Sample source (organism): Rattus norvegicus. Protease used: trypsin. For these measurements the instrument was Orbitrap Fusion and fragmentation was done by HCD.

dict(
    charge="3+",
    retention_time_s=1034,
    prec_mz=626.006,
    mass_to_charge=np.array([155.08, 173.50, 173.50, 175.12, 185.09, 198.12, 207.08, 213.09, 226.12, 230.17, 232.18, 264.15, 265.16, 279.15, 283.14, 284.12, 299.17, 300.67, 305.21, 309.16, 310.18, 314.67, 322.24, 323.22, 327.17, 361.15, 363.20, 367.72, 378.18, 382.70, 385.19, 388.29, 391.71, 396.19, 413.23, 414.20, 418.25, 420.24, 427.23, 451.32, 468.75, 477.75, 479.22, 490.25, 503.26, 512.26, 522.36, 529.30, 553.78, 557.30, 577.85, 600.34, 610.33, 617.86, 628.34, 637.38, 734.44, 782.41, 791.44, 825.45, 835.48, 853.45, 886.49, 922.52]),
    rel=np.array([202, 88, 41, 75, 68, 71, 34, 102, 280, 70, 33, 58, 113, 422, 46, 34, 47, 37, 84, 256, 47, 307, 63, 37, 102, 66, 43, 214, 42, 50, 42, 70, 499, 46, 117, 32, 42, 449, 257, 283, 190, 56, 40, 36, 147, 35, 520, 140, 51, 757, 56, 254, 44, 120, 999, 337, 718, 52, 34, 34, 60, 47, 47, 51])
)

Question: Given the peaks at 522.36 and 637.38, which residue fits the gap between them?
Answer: The interval measures 115.02 and matches aspartate (D), residue mass 115.03.

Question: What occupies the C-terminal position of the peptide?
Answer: K, lysine.

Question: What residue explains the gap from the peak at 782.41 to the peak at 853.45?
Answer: They sit 71.04 apart, and that matches alanine (A) (residue mass 71.04).

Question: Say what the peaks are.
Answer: 628.34 -> b3 | 557.30 -> b2 | 734.44 -> y4 | 522.36 -> y2 | 391.71 -> b5++ | 420.24 -> b1 | 279.15 -> b2++ | 637.38 -> y3 | 314.67 -> b3++ | 451.32 -> y1 | 226.12 -> internal APG | 427.23 -> b6++ | 600.34 -> a3 | 367.72 -> y4++ | 155.08 -> internal PG | 468.75 -> b7-H2O++ | 529.30 -> a2 | 327.17 -> internal PGAT | 213.09 -> internal PD | 305.21 -> intact tag | 185.09 -> internal PD-CO | 835.48 -> y5 | 477.75 -> b7++ | 782.41 -> b5 | 922.52 -> y6 | 382.70 -> b5-H2O++ | 853.45 -> b6 | 610.33 -> b3-H2O | 363.20 -> b4++ | 418.25 -> y5++ | 512.26 -> b8-H2O++ | 284.12 -> internal PDA | 825.45 -> a6 | 414.20 -> internal PGATS

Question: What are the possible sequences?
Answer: [TMTpro]-DHAPGATSTPDAK[TMTpro] (confidence 0.99)

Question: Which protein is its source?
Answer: GPRIN family member 3 (Gprin3, A0ABK0LZG4), residues 591 to 603.

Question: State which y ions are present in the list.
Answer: y1, y2, y3, y4, y5 and y6.